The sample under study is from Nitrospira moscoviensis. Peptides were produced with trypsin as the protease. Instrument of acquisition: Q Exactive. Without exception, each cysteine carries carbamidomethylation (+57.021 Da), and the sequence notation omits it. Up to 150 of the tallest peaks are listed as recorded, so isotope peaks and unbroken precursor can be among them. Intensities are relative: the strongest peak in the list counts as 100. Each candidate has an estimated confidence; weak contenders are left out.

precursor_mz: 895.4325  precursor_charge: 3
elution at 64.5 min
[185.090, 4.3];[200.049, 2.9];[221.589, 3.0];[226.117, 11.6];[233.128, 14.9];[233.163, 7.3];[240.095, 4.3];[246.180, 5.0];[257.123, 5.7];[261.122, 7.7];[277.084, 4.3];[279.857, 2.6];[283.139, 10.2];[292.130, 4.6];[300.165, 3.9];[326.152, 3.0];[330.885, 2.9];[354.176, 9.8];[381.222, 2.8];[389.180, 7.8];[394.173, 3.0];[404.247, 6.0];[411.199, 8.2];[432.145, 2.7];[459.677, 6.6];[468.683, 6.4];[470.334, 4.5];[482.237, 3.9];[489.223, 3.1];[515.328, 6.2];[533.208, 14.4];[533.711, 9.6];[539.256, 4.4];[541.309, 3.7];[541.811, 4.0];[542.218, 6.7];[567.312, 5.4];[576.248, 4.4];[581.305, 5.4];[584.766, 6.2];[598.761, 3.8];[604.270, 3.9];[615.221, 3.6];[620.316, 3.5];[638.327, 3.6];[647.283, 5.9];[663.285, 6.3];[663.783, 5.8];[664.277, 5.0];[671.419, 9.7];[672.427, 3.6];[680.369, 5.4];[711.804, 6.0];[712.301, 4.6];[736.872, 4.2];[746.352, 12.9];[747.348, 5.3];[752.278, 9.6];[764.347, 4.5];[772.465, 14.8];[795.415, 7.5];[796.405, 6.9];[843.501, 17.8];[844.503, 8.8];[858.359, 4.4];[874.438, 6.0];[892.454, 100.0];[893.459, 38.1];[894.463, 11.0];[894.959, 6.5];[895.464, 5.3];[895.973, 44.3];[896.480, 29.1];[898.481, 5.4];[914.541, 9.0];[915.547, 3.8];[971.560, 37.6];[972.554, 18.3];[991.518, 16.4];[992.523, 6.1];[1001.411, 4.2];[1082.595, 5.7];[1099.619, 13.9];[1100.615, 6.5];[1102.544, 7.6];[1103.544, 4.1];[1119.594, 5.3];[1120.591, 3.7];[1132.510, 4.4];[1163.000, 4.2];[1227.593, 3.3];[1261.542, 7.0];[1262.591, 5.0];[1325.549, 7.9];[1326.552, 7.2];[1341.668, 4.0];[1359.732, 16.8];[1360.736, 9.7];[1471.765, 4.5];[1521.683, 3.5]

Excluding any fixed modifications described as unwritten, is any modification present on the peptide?
The answer is yes: oxidation on M1.

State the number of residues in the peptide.
It contains 25 residues.

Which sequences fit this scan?
M(+15.99)ESHNHPSFIEPYQGAATGVGGILR
Match confidence: 99%

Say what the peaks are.
mz,ion
515.328,y5+
671.419,y7+
772.465,y8+
843.501,y9+
914.541,y10+
971.560,y11+
1099.619,y12+
1359.732,y14+
680.369,y14++
277.084,b2+
615.221,b5+
752.278,b6+
468.683,b8++
542.218,b9++
598.761,b10++
1325.549,b11+
663.285,b11++
711.804,b12++
1082.595,y12-NH3+
541.309,y12-H2O++
459.677,b8-H2O++
533.208,b9-H2O++
1132.510,b10-CH4SO+
257.123,int(QGA)
389.180,int(PYQ)
533.711,b9-H2O++ isotope
541.811,y12-H2O++ isotope
663.783,b11++ isotope
672.427,y7+ isotope
712.301,b12++ isotope
844.503,y9+ isotope
915.547,y10+ isotope
972.554,y11+ isotope
1100.615,y12+ isotope
1326.552,b11+ isotope
1360.736,y14+ isotope

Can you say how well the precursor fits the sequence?
m/z calculated: 895.4344. Resulting error: -2.1 ppm.

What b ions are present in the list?
b2, b5, b6, b8, b9, b10, b11 and b12.